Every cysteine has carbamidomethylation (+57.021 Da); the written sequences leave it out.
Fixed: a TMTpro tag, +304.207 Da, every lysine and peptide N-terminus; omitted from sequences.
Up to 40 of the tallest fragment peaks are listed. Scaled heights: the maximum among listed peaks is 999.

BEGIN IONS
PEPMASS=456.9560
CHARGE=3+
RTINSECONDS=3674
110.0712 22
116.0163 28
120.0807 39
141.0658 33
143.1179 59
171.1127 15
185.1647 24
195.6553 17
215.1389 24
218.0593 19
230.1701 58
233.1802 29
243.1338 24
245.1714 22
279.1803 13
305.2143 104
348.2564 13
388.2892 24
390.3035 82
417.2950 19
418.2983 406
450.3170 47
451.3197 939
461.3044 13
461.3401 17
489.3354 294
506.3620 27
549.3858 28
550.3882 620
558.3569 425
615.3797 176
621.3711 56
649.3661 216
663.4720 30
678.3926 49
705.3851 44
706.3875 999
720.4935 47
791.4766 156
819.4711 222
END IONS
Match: LACGLVK
Match probability: 99%
PTMs: only the fixed ones
Chemical formula: C49[13C]14H111N11[15N]4O15S
Intensity explained: 79%
Bonds covered: 6 of 6
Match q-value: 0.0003
Organism: Rattus norvegicus
Observed mass: 1367.846 Da
Order not fixed by the main ion series: none
Explained peaks:
* 451.3197 = y1
* 550.3882 = y2
* 663.4720 = y3
* 720.4935 = y4
* 418.2983 = b1
* 489.3354 = b2
* 649.3661 = b3
* 706.3875 = b4
* 819.4711 = b5
* 390.3035 = a1
* 461.3401 = a2
* 621.3711 = a3
* 678.3926 = a4
* 791.4766 = a5
* 143.1179 = int GL-CO
* 171.1127 = int GL
* 218.0593 = int CG
* 305.2143 = intact tag

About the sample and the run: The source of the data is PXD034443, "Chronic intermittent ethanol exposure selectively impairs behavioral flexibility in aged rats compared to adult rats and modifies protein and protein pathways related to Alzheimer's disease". Sample source (organism): Rattus norvegicus. Sample conditions: material: hippocampus; time: young adult (8 weeks old at start); tmt mix: ethanol gavage and water gavage rats; fraction: 18. The digest was prepared with trypsin. The instrument used was Q Exactive HF.